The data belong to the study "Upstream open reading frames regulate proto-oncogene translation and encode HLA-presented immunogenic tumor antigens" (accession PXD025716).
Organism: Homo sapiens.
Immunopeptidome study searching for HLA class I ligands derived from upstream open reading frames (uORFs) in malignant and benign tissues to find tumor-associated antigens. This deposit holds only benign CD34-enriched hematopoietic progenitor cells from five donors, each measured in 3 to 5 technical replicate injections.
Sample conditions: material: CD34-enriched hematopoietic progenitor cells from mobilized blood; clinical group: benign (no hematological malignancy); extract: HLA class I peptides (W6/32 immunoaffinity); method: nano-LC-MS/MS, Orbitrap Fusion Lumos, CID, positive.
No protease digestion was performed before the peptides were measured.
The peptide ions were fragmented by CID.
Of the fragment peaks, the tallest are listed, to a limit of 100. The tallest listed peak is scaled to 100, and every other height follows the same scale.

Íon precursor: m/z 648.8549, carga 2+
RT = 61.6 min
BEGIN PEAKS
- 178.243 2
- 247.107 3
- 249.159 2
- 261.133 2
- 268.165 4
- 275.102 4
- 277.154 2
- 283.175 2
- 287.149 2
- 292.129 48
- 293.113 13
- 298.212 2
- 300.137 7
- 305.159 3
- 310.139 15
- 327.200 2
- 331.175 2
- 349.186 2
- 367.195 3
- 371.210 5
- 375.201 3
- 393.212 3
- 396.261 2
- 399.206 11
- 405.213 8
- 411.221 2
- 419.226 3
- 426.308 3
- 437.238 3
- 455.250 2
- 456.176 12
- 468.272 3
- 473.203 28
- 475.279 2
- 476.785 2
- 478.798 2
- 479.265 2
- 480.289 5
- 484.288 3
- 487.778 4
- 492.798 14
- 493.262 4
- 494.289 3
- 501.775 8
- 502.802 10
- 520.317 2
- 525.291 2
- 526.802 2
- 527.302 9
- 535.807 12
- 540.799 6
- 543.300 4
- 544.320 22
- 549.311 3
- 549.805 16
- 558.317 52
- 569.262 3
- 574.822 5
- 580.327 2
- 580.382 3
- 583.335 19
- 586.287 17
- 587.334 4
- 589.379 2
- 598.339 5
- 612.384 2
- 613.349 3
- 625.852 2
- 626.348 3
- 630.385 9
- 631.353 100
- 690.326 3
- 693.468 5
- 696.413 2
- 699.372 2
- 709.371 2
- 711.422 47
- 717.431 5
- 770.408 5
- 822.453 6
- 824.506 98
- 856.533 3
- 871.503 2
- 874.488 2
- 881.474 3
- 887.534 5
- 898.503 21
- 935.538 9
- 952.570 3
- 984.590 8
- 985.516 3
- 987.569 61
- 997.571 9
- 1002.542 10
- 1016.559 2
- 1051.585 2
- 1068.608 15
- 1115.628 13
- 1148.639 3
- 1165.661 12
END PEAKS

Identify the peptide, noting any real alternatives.
MPAVKAIIYQY
Estimated confidence: 99%

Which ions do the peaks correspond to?
y2: 310.139
y3: 473.203
y4: 586.287
y5: 699.372
y6: 770.408
y7: 898.503
y8: 997.571
y9: 1068.608
y10: 1165.661
y10(2+): 583.335
b3: 300.137
b4: 399.206
b5: 527.302
b6: 598.339
b7: 711.422
b8: 824.506
b9: 987.569
b9(2+): 494.289
b10: 1115.628
b10(2+): 558.317
y2-H2O: 292.129
y2-NH3: 293.113
y3-NH3: 456.176
y4-NH3: 569.262
y7-NH3: 881.474
y9-NH3: 1051.585
y10-NH3: 1148.639
y10-NH3(2+): 574.822
b6-H2O: 580.327
b10-H2O(2+): 549.311
b10-NH3(2+): 549.805
a4: 371.210
internal IY-CO: 249.159
internal PAV: 268.165
internal IY: 277.154
internal AII: 298.212
internal PAVK: 396.261
internal IYQ: 405.213
internal KAII: 426.308
internal PAVKAI: 580.382

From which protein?
Squalene synthase (FDFT1, P37268), residues 331 to 341.